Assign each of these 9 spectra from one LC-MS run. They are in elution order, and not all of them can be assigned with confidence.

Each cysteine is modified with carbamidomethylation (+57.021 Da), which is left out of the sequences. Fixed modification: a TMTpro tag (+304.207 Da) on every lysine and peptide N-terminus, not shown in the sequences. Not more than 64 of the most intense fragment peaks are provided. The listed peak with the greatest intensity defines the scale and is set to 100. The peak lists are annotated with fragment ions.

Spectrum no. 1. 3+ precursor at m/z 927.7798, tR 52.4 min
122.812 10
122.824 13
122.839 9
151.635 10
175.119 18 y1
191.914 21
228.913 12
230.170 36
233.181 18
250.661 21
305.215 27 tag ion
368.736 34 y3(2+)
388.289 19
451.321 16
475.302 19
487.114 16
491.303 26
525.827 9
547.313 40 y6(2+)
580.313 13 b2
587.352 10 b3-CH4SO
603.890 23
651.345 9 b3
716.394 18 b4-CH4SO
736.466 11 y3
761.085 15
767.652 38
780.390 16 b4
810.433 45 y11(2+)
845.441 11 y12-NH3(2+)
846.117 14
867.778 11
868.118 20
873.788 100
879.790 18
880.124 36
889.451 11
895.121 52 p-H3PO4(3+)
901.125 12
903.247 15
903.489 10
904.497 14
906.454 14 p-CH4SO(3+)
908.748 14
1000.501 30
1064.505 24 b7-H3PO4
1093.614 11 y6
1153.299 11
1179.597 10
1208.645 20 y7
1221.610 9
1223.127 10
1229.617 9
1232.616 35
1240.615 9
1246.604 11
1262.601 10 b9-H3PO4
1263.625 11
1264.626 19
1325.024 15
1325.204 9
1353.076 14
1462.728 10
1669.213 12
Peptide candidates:
1. M[+15.9949]QAES[+79.9663]QSPTNVDLEDKER (confidence 65%)
2. M[+15.9949]QAESQS[+79.9663]PTNVDLEDKER (confidence 35%)
These differ only in where the modification sits.

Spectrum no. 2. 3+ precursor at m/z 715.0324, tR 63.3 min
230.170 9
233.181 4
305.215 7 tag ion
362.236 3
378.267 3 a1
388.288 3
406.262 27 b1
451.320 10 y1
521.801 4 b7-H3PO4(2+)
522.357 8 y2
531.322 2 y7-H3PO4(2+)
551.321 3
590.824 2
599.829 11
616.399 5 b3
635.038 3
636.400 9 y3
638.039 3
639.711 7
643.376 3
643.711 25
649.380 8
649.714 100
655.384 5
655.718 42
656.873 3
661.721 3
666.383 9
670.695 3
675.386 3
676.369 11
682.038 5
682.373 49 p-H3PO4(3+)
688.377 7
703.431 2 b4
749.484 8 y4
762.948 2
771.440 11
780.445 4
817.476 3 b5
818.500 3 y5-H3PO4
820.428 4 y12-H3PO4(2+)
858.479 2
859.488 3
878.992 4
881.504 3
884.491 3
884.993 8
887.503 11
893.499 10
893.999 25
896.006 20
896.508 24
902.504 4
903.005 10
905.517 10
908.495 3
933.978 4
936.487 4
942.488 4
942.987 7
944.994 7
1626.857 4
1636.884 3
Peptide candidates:
1. TPLSNS[+79.9663]RSS[+79.9663]LNAK (confidence 60%)
2. TPLSNS[+79.9663]RS[+79.9663]SLNAK (confidence 35%)
These differ only in where the modification sits.

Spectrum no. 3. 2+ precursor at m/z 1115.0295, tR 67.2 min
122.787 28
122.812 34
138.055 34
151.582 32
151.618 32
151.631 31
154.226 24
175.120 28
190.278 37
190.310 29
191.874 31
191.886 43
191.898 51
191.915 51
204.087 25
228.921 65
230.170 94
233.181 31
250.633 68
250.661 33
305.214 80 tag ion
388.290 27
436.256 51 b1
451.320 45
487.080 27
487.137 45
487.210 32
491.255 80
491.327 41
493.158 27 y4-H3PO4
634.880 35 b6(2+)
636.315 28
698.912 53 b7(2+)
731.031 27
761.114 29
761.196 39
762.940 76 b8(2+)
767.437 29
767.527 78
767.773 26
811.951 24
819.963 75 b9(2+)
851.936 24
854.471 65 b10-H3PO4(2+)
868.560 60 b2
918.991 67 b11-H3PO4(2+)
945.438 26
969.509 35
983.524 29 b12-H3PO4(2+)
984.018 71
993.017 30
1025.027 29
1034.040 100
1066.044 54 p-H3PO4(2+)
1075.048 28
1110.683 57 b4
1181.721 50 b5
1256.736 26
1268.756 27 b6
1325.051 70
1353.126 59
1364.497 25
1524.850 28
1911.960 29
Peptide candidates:
1. MKLEASQQNS[+79.9663]EEM[+15.9949] (confidence 99%)

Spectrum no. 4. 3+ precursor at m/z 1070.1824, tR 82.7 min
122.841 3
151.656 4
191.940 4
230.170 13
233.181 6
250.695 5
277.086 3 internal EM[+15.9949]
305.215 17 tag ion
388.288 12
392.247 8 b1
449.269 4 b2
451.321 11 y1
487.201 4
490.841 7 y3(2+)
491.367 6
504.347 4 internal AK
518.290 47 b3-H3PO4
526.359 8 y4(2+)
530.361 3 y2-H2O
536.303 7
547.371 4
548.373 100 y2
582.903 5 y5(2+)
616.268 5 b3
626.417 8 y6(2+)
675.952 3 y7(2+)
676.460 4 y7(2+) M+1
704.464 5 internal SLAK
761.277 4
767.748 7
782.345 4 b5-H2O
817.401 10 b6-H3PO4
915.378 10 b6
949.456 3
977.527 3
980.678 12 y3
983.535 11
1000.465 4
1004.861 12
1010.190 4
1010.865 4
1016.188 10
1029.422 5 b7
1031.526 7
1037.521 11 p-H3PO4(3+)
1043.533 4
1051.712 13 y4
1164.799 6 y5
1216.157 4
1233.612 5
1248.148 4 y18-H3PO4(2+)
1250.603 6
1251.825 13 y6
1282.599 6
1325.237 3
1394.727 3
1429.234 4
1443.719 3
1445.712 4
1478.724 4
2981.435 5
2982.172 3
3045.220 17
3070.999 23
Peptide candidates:
1. SGS[+79.9663]PSDNS[+79.9663]GAEEM[+15.9949]EVSLAKPK (confidence 99%)

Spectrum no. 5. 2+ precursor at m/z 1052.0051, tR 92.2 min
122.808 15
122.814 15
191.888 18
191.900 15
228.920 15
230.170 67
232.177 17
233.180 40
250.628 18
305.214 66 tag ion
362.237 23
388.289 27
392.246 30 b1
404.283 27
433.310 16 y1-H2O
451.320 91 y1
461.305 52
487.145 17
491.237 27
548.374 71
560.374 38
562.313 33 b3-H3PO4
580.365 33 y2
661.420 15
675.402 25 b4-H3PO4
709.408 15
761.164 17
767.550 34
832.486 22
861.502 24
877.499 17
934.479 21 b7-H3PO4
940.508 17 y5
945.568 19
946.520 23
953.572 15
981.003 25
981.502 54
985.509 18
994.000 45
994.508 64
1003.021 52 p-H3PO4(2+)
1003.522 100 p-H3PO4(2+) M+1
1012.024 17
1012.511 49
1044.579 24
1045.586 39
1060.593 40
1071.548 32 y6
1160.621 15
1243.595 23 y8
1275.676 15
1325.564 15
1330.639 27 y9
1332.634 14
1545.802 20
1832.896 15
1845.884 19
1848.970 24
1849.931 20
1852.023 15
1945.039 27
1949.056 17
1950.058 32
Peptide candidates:
1. STS[+79.9663]ISGDMCSLEK (confidence 70%)
2. ST[+79.9663]SISGDMCSLEK (confidence 25%)
These differ only in where the modification sits.

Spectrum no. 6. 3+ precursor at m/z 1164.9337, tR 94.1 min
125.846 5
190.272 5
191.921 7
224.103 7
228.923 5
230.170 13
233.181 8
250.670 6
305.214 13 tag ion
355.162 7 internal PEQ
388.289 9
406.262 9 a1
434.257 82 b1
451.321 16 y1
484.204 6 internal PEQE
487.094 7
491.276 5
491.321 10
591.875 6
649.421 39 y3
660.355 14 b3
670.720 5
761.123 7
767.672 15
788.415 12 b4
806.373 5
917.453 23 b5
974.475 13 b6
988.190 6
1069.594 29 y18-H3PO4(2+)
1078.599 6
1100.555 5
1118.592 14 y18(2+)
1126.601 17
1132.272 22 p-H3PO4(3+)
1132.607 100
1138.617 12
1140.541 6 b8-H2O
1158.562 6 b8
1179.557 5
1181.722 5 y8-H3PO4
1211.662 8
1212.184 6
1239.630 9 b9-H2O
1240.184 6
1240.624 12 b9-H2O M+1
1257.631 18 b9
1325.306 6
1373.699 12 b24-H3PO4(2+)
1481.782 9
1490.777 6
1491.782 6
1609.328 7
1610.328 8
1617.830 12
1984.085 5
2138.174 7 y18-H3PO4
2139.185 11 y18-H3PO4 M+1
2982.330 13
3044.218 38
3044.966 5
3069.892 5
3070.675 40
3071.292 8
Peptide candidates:
1. EPEQEGPSVPGEGSTVESLPRPLS[+79.9663]PTK (confidence 85%)
2. something else (confidence 15%)

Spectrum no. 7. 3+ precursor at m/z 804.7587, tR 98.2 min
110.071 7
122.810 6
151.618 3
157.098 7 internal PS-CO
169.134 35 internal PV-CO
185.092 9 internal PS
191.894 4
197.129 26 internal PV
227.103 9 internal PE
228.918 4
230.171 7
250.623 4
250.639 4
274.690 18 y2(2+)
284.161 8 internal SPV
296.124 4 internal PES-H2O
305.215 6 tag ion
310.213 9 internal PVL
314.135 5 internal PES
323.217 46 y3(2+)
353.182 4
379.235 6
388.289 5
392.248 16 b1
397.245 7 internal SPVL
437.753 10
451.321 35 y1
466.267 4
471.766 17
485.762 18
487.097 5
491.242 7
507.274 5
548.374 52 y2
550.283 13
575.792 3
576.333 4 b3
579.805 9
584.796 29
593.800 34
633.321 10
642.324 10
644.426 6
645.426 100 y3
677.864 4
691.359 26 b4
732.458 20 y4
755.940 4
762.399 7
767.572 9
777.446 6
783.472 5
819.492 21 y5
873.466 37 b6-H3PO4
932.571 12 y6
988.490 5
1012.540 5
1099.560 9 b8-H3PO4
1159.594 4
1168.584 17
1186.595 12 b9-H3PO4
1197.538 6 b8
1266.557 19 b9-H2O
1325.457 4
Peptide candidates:
1. SPSDLS[+79.9663]PESPVLSSPPK (confidence 99%)

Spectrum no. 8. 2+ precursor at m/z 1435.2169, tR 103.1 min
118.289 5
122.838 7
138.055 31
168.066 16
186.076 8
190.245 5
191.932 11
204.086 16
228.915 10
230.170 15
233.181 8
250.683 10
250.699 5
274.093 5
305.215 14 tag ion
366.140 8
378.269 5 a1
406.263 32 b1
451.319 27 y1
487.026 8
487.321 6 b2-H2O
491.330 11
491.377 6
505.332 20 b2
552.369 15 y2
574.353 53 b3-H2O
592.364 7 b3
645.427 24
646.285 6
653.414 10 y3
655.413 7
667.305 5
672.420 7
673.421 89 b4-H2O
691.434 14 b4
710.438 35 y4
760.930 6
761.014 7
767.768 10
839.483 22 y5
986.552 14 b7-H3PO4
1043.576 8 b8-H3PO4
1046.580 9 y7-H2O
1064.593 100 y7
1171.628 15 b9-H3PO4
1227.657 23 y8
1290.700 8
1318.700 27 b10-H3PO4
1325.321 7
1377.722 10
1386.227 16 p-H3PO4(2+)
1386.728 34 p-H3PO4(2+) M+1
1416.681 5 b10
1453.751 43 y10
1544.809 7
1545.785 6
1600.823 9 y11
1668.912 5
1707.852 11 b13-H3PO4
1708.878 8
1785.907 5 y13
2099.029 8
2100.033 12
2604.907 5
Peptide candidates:
1. TVSVPS[+79.9663]EGQFPEYPQEGTTK (confidence 75%)
2. TVS[+79.9663]VPSEGQFPEYPQEGTTK (confidence 20%)
These differ only in where the modification sits.

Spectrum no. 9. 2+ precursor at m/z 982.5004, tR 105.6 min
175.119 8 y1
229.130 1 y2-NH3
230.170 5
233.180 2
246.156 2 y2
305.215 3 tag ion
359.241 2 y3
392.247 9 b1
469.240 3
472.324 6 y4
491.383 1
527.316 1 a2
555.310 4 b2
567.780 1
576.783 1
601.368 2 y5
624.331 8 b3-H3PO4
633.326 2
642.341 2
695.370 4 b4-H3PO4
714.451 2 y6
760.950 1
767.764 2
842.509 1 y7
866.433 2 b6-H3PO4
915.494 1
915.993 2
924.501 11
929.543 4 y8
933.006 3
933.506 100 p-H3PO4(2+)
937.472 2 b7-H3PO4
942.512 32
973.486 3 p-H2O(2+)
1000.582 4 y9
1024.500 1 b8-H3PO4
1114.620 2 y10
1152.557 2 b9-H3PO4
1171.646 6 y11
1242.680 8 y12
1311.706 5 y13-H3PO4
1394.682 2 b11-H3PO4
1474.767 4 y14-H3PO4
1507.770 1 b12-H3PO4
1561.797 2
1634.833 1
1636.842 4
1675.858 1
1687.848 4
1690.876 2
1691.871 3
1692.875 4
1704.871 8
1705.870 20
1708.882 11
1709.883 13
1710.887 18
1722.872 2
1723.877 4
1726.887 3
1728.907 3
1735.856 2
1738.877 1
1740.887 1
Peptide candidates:
1. SYS[+79.9663]AGNASQLELLAR (confidence 99%)

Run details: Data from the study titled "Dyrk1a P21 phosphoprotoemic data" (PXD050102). Derived from Mus musculus. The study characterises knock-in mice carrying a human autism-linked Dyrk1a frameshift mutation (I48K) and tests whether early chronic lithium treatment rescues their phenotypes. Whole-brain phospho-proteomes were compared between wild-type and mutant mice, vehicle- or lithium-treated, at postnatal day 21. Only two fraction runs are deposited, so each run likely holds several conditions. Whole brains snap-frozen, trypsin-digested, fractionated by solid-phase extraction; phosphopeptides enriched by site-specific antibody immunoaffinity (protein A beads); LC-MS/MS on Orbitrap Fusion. Sample conditions: material: whole brain; time: postnatal day 21; extract: phosphopeptide immunoaffinity enrichment. The digest was prepared with trypsin. MS2 spectra: HCD, acquired on Orbitrap Fusion.